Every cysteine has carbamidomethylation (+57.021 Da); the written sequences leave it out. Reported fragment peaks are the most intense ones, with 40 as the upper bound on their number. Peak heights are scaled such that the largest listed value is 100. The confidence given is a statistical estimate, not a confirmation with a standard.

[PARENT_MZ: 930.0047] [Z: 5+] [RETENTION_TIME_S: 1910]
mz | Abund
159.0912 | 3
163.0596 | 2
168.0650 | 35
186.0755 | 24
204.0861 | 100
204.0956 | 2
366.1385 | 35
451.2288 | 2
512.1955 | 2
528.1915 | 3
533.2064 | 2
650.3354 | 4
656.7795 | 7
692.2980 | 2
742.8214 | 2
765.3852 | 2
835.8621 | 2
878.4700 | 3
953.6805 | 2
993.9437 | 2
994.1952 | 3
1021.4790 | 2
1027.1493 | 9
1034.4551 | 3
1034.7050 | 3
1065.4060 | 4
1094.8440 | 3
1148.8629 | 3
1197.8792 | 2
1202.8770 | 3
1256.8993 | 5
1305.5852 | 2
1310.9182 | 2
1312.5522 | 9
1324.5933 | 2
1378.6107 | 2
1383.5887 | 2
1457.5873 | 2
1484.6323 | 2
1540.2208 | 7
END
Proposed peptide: AEIHGGSLIN[Glycan:HexNAc4Hex5Fuc1]LTWTAPGDDYDHGTAHK at M+1 (90%)
PTMs: an N-glycan of composition HexNAc4Hex5Fuc1 on N10
Formula: C194H298N40O91
Monoisotopic mass: 4643.9921 Da
Intensity explained: 89%
Bond coverage: 8 of 26
Measured neutral mass: 4644.987 Da (M+1 peak)
Order not shown by the fragments: A1-H4, G5-L8, N10-T12, P16-D21, H22-K27
Fragment ions:
* 159.0912 = W immonium
* 168.0650 = oxonium HexNAc-2H2O
* 186.0755 = oxonium HexNAc-H2O
* 204.0861 = oxonium HexNAc
* 366.1385 = oxonium HexHexNAc
* 451.2288 = b4
* 512.1955 = oxonium HexHexNAcFuc
* 528.1915 = oxonium Hex2HexNAc
* 650.3354 = y6
* 656.7795 = y12++
* 692.2980 = y13++
* 742.8214 = y14++
* 765.3852 = b8
* 835.8621 = y15++
* 878.4700 = b9
* 1027.1493 = Y1+++
* 1094.8440 = Y2+++
* 1148.8629 = Y3+++
* 1202.8770 = Y4+++
* 1256.8993 = Y5+++
* 1312.5522 = y12
* 1383.5887 = y13
* 1484.6323 = y14
* 1540.2208 = Y1++

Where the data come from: enzyme=trypsin. Fragmentation mode: HCD.